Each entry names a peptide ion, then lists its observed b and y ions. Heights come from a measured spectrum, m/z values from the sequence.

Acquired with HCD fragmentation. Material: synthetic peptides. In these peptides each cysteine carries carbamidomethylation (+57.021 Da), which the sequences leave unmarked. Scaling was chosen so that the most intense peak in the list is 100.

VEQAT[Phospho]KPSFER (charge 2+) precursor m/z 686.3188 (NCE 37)
(175.119 : 19) = y1+
(229.118 : 15) = b2+
(357.177 : 10) = b3+
(382.208 : 4) = y6++
(428.214 : 5) = b4+
(635.315 : 100) = y5+
(763.410 : 24) = y6+

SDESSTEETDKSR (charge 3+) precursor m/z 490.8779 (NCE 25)
(175.119 : 2) = y1+
(203.066 : 39) = b2+
(303.664 : 1) = y5++
(332.109 : 8) = b3+
(368.185 : 4) = y6++
(390.246 : 4) = y3+
(419.141 : 2) = b4+
(432.707 : 4) = y7++
(483.230 : 16) = y8++
(505.273 : 2) = y4+
(526.746 : 40) = y9++
(570.262 : 82) = y10++
(606.321 : 6) = y5+
(634.784 : 100) = y11++
(692.297 : 22) = y12++
(735.363 : 8) = y6+
(864.406 : 3) = y7+
(965.453 : 2) = y8+

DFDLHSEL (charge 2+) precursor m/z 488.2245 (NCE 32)
(132.102 : 93) = y1+
(263.103 : 35) = b2+
(485.235 : 66) = y4+
(598.320 : 25) = y5+
(713.346 : 100) = y6+
(715.305 : 17) = b6+

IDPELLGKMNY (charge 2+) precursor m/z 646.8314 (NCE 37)
(182.081 : 37) = y1+
(229.118 : 37) = b2+
(296.124 : 29) = y2+
(326.171 : 3) = b3+
(427.165 : 20) = y3+
(455.214 : 32) = b4+
(532.776 : 15) = y9++
(555.260 : 36) = y4+
(568.298 : 20) = b5+
(612.281 : 100) = y5+
(725.365 : 66) = y6+
(838.449 : 45) = y7+
(967.492 : 21) = y8+
(1064.544 : 10) = y9+

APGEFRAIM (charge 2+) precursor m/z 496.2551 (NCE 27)
(150.058 : 7) = y1+
(169.097 : 7) = b2+
(226.119 : 1) = b3+
(329.669 : 1) = b6++
(355.161 : 3) = b4+
(365.188 : 2) = b7++
(421.730 : 7) = b8++
(460.737 : 100) = y8++
(490.281 : 1) = y4+
(637.349 : 9) = y5+
(658.331 : 1) = b6+
(729.368 : 2) = b7+
(766.392 : 4) = y6+
(823.413 : 36) = y7+
(842.452 : 5) = b8+
(920.466 : 5) = y8+

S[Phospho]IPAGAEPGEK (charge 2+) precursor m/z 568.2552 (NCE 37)
(147.113 : 8) = y1+
(276.155 : 2) = y2+
(333.177 : 5) = y3+
(428.214 : 57) = y9++
(430.230 : 100) = y4+
(559.272 : 7) = y5+
(630.309 : 5) = y6+
(687.331 : 61) = y7+
(758.368 : 68) = y8+
(855.421 : 32) = y9+

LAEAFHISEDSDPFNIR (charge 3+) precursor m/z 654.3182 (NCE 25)
(175.119 : 3) = y1+
(185.128 : 50) = b2+
(288.203 : 3) = y2+
(314.171 : 8) = b3+
(323.687 : 71) = y5++
(335.171 : 2) = b6++
(381.201 : 7) = y6++
(385.208 : 3) = b4+
(402.246 : 6) = y3+
(435.229 : 1) = b8++
(499.751 : 2) = b9++
(549.314 : 11) = y4+
(557.264 : 6) = b10++
(600.780 : 4) = b11++
(646.367 : 100) = y5+
(658.294 : 16) = b12++
(669.336 : 8) = b6+
(706.820 : 1) = b13++
(715.339 : 8) = y12++
(761.394 : 11) = y6+
(780.354 : 1) = b14++
(782.420 : 6) = b7+
(788.873 : 9) = y13++
(824.392 : 16) = y14++
(848.426 : 9) = y7+
(869.452 : 3) = b8+
(888.913 : 73) = y15++
(924.432 : 40) = y16++
(963.453 : 7) = y8+
(998.494 : 3) = b9+
(1092.496 : 3) = y9+
(1113.521 : 2) = b10+
(1179.528 : 12) = y10+
(1200.553 : 2) = b11+
(1292.612 : 4) = y11+
(1315.580 : 13) = b12+

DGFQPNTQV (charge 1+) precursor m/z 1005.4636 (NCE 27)
(246.145 : 2) = y2+
(320.124 : 5) = b3+
(347.193 : 5) = y3+
(448.183 : 6) = b4+
(545.235 : 1) = b5+
(558.288 : 100) = y5+
(659.278 : 3) = b6+
(686.347 : 5) = y6+
(760.326 : 9) = b7+
(888.385 : 6) = b8+

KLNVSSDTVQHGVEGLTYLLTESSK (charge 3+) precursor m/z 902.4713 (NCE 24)
(605.315 : 100) = b11++
(633.826 : 50) = b12++
(683.360 : 100) = b13++
(747.881 : 100) = b14++
(817.425 : 50) = y15++
(832.934 : 50) = b16++
(883.458 : 50) = b17++
(1126.058 : 50) = y21++
(1232.614 : 50) = y23++
(1289.156 : 50) = y24++